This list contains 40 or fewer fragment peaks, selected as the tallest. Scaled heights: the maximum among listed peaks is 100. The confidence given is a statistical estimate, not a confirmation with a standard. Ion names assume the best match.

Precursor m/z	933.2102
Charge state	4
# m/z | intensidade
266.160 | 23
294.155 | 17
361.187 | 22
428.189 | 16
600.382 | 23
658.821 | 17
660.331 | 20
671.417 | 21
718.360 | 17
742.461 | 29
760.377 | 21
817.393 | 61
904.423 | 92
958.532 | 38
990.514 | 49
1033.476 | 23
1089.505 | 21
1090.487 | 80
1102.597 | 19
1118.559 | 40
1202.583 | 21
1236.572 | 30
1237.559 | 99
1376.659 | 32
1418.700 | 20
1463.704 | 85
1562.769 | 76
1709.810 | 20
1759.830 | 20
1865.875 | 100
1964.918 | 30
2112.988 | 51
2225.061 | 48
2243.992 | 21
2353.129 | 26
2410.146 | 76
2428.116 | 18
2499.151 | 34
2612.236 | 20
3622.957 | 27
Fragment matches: 600.382 -> y5, 671.417 -> y6, 742.461 -> y7, 958.532 -> y9, 1118.559 -> y10, 2243.992 -> b21, 2428.116 -> b23, 2499.151 -> b24, 2612.236 -> b25, 2410.146 -> b23-H2O, 294.155 -> internal GHV
Leading candidate: (cam)-LADDVDLEQVANETHGHVGADLAALC(cam)SEAALQAIR (confidence 15%); alternatively LADDVDLEQVANETH(cam)GHVGADLAALC(cam)SEAALQAIR (confidence 5%); alternatively LADDVDLEQVANETHGH(cam)VGADLAALC(cam)SEAALQAIR (confidence 5%)
These differ only in where the modification sits.
Precursor neutral mass: 3728.812 Da

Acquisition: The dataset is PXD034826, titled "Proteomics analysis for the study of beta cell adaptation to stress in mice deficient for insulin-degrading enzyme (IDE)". The sample material stems from Mus musculus. Digestion of the proteins employed trypsin. These spectra were measured on timsTOF. Charge deconvolution was applied to those fragments whose charge was readable.